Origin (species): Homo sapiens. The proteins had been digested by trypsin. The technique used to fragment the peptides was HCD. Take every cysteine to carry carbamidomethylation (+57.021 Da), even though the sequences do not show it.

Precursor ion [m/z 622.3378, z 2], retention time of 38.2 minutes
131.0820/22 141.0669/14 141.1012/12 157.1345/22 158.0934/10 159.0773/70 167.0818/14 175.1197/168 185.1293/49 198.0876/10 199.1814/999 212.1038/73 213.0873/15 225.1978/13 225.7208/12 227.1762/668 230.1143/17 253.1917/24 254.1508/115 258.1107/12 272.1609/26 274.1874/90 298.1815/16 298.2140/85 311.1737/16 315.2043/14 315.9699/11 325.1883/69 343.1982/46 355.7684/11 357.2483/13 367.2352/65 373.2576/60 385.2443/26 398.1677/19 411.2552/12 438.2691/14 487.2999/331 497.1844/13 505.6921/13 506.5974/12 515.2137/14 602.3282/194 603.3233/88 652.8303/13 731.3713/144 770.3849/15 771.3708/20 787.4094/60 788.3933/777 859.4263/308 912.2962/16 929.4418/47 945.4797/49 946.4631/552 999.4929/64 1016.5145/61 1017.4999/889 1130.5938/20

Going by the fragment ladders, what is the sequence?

The precursor at m/z 622.3378 with charge 2+ has a neutral mass of 1242.661 Da.

Here is the y series, read from the C-terminus and starting from water plus a proton (19.018):
y1 175.1197: +156.1019 = R
y2 274.1874: +99.0677 = V
y3 373.2576: +99.0702 = V
y4 487.2999: +114.0423 = N
y5 602.3282: +115.0283 = D
y6 731.3713: +129.0431 = perhaps E
y7 788.3933: +57.0220 = G
y8 859.4263: +71.0330 = A
y9 946.4631: +87.0368 = S
y10 1017.4999: +71.0368 = A
y11 1130.5938: +113.0939 = L/I
Remaining mass between the last y ion and MH+: 113.07 = L/I

b series from the N-terminal end, starting value H+ (1.007):
b2 227.1762: +226.1689 = perhaps L/I + L/I
b3 298.2140: +71.0378 = A
b4 385.2443: +87.0303 = S

These steps get as far as LLASAG<gap 129.0431>DNVVR, leaving the gaps open. I and L are not distinguished.

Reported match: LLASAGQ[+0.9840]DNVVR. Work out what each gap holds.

129.0431 = Q[+0.9840] (calculated 129.043)
The whole peptide comes to 1242.657 Da, against 1242.661 measured.

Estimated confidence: 99%
Labelled peaks: internal AS-CO at 131.08; internal AS-H2O at 141.07; internal LA-CO at 157.13; y1-NH3 at 158.09; internal AS at 159.08; y1 at 175.12; internal LA at 185.13; a2 at 199.18; internal ASA-H2O at 212.10; b2 at 227.18; internal ASA at 230.11; internal LAS-H2O at 254.15; internal AGQ[+0.9840] at 258.11; internal LAS at 272.16; y2 at 274.19; b3 at 298.21; internal LASA at 343.20; a4 at 357.25; b4-H2O at 367.24; y3 at 373.26; b4 at 385.24; b5-H2O at 438.27; y4 at 487.30; y5 at 602.33; y6 at 731.37; y7-H2O at 770.38; y7-NH3 at 771.37; y7 at 788.39; y8 at 859.43; y9-NH3 at 929.44; y9 at 946.46; y10-H2O at 999.49; y10 at 1017.50; y11 at 1130.59